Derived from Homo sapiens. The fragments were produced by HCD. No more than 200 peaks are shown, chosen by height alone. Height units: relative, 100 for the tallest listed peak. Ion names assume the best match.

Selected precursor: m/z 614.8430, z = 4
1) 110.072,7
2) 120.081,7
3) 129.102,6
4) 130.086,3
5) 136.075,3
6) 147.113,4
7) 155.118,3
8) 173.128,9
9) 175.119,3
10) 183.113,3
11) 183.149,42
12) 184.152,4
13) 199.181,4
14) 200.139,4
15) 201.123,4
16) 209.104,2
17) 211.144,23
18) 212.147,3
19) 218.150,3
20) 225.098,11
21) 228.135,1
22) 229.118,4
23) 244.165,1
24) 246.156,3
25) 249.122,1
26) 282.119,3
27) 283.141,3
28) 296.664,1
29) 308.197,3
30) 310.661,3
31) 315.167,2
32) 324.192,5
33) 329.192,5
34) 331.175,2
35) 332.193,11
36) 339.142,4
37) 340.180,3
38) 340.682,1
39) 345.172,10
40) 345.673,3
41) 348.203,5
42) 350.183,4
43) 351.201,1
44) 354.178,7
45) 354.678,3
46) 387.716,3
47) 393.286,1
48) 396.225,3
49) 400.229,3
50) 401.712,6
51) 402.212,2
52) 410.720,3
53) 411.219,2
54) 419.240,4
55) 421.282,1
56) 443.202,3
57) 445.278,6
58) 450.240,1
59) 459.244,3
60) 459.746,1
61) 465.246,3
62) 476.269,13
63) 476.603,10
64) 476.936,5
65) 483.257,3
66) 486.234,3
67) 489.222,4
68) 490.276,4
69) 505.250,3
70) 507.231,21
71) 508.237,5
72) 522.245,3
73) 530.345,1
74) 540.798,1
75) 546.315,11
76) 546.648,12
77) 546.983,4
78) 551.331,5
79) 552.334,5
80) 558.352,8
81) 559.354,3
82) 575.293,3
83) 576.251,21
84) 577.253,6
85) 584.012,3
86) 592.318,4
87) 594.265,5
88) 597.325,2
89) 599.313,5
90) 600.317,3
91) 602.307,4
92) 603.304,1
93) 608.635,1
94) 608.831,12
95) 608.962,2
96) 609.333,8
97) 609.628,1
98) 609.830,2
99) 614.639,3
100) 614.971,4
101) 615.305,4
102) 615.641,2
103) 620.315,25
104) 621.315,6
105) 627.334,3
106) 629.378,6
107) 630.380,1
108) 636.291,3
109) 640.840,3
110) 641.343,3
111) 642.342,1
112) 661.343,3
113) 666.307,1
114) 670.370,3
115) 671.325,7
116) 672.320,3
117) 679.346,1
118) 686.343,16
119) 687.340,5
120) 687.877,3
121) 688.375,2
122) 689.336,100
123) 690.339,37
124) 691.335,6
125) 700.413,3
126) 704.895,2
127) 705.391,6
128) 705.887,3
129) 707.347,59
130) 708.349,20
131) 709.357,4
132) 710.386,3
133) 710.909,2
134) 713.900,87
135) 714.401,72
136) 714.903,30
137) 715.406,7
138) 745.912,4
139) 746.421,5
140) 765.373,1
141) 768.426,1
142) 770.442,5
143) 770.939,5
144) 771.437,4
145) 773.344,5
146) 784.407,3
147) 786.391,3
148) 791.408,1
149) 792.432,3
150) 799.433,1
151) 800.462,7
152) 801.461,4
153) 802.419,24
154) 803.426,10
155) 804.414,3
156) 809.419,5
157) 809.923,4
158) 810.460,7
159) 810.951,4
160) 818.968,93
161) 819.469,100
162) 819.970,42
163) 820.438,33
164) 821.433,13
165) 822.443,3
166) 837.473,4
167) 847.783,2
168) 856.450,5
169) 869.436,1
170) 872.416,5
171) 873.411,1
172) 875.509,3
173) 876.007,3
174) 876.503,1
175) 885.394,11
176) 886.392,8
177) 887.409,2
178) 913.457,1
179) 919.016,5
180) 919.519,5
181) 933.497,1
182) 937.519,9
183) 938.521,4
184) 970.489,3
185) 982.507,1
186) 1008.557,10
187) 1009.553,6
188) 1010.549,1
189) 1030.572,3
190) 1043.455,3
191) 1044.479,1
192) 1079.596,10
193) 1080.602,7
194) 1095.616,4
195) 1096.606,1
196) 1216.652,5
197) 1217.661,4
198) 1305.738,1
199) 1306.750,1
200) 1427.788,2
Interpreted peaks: 147.113 is y1, 218.150 is y2, 332.193 is y3, 445.278 is y4, 800.462 is y7, 937.519 is y8, 1008.557 is y9, 1079.596 is y10, 1216.652 is y11, 608.831 is y11(2+), 713.900 is y13(2+), 476.269 is y13(3+), 770.442 is y14(2+), 818.968 is y15(2+), 546.315 is y15(3+), 875.509 is y16(2+), 584.012 is y16(3+), 225.098 is b2, 282.119 is b3, 339.142 is b4, 507.231 is b6, 620.315 is b7, 310.661 is b7(2+), 707.347 is b8, 354.178 is b8(2+), 820.438 is b9, 410.720 is b9(2+), 459.244 is b10(2+), 1030.572 is b11, 129.102 is y1-18, 130.086 is y1-17, 200.139 is y2-18, 201.123 is y2-17, 315.167 is y3-17, 705.391 is y13-17(2+), 810.460 is y15-17(2+), 489.222 is b6-18, 602.307 is b7-18, 689.336 is b8-18, 345.172 is b8-18(2+), 802.419 is b9-18, 401.712 is b9-18(2+), 450.240 is b10-18(2+), 592.318 is a7, 792.432 is a9, 183.149 is internal-LP-28, 209.104 is internal-HA, 211.144 is internal-LP, 228.135 is internal-LN, 283.141 is internal-GGPA, 308.197 is internal-PLP, 348.203 is internal-PLH, 419.240 is internal-PLHA, 421.282 is internal-LPLP, 490.276 is internal-PLHAA, 627.334 is internal-PLHAAH, 629.378 is internal-PLPLHA, 110.072 is immonium H, 184.152 is internal-LP-28+i, 212.147 is internal-LP+i, 345.673 is b8-18(2+)+i, 354.678 is b8(2+)+i, 402.212 is b9-18(2+)+i, 411.219 is b9(2+)+i, 459.746 is b10(2+)+i, 476.603 is y13(3+)+i, 476.936 is y13(3+)+2i, 508.237 is b6+i, 546.648 is y15(3+)+i, 546.983 is y15(3+)+2i, 609.333 is y11(2+)+i, 609.830 is y11(2+)+2i, 621.315 is b7+i, 630.380 is internal-PLPLHA+i, 690.339 is b8-18+i, 705.887 is y13-17(2+)+i, 708.349 is b8+i, 709.357 is b8+2i, 714.401 is y13(2+)+i, 714.903 is y13(2+)+2i, 715.406 is y13(2+)+3i, 770.939 is y14(2+)+i, 771.437 is y14(2+)+2i, 801.461 is y7+i, 803.426 is b9-18+i, 819.469 is y15(2+)+i, 819.970 is y15(2+)+2i, 876.007 is y16(2+)+i, 876.503 is y16(2+)+2i, 938.521 is y8+i, 1009.553 is y9+i, 1010.549 is y9+2i, 1080.602 is y10+i, 1217.661 is y11+i
Best hit: SHGGPALSLPLPLHAAHNQLLNAK
Match probability: 0.99
Close rivals: n/a
Modifications: none
Theoretical neutral mass: 2455.3448 Da
Matched intensity: 76%
From protein: Amyloid beta precursor protein binding family B member 1 (APBB1, O00213)
Precursor neutral mass: 2455.343 Da